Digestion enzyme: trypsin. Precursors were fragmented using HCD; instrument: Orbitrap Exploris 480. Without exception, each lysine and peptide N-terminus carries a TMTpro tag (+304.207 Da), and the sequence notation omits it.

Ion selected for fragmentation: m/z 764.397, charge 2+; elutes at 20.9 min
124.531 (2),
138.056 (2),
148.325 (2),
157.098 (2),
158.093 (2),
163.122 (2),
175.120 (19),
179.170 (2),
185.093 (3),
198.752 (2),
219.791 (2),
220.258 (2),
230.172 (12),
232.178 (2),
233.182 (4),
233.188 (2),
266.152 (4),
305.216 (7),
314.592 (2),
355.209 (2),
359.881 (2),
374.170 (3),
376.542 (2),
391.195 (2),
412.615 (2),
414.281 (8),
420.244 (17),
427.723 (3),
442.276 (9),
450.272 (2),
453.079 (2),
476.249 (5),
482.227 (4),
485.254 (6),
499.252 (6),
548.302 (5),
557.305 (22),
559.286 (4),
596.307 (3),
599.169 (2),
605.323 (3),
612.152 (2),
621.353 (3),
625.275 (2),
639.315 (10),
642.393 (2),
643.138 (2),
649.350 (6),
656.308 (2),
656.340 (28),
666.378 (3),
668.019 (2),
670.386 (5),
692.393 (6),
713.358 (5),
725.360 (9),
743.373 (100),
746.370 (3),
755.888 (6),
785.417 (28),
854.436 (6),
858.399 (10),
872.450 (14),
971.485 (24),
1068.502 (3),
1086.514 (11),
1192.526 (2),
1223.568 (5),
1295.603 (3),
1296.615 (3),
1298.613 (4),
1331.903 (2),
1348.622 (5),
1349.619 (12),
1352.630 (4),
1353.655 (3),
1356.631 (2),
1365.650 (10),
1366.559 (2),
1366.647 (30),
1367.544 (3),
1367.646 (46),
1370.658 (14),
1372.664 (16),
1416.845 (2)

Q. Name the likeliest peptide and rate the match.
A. HDIDSPPASER (confident)

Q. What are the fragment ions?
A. y1 = 175.120 | y3 = 391.195 | y5 = 559.286 | y6 = 656.340 | y7 = 743.373 | y8 = 858.399 | y9 = 971.485 | y10 = 1086.514 | b1 = 442.276 | b2 = 557.305 | b3 = 670.386 | b4 = 785.417 | b5 = 872.450 | b6^2 = 485.254 | y1-17 = 158.093 | y3-17 = 374.170 | y6-17 = 639.315 | y7-18 = 725.360 | y10-18 = 1068.502 | b5-18 = 854.436 | b5-18^2 = 427.723 | b6-18^2 = 476.249 | a1 = 414.281 | a3 = 642.393 | precursor-17^2 = 755.888 | SP-28 internal = 157.098 | SP internal = 185.093 | PPA internal = 266.152 | PPASE internal = 482.227 | cleaved tag = 305.216

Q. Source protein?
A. DOMON domain-containing protein FRRS1L (Frrs1l, B1AXV0), residues 242 to 252.

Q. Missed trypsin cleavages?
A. Zero.

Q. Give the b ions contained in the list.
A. b1, b2, b3, b4, b5 and b6.

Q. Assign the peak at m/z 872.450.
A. The signal at m/z 872.450 is annotated b5: the first 5 residues (HDIDS), charge 1+.